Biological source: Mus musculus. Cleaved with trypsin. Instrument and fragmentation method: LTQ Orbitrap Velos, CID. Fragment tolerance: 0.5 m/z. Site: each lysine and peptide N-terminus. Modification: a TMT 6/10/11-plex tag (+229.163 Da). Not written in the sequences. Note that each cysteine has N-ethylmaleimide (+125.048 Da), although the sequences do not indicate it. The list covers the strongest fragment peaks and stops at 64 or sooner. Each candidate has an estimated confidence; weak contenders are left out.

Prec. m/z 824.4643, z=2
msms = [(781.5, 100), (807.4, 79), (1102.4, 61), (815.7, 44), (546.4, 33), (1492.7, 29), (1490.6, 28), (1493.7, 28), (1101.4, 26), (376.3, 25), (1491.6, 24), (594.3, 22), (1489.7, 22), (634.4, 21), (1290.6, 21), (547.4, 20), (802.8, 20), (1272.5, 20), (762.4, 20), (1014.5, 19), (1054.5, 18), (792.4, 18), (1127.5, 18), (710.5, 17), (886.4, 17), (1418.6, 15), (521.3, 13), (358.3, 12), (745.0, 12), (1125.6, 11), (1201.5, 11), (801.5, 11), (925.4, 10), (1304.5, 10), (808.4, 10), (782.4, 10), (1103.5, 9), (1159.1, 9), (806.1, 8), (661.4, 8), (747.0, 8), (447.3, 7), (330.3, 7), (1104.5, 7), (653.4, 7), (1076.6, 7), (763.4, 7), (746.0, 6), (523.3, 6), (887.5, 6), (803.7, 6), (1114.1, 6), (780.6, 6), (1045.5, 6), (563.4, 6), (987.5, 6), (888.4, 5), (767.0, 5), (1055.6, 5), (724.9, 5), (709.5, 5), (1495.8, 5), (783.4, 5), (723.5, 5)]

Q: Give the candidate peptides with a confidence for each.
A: QYIQYEAFK
Chance of being right: 99%

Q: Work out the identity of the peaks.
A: 376.3 is y1, 523.3 is y2, 594.3 is y3, 723.5 is y4, 886.4 is y5, 1014.5 is y6, 1127.5 is y7, 1290.6 is y8, 521.3 is b2, 634.4 is b3, 762.4 is b4, 925.4 is b5, 1054.5 is b6, 1125.6 is b7, 1272.5 is b8, 330.3 is a1, 358.3 is b1 or y1-18, 815.7 is p-18^2+, 763.4 is b4 13C, 887.5 is y5 13C, 1055.6 is b6 13C

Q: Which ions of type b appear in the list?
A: b2, b3, b4, b5, b6, b7 and b8.

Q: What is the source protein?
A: Solute carrier family 53 member 1 (Xpr1, Q9Z0U0), residues 18 to 26.

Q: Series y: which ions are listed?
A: y1, y2, y3, y4, y5, y6, y7 and y8.

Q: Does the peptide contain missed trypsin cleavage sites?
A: No, none.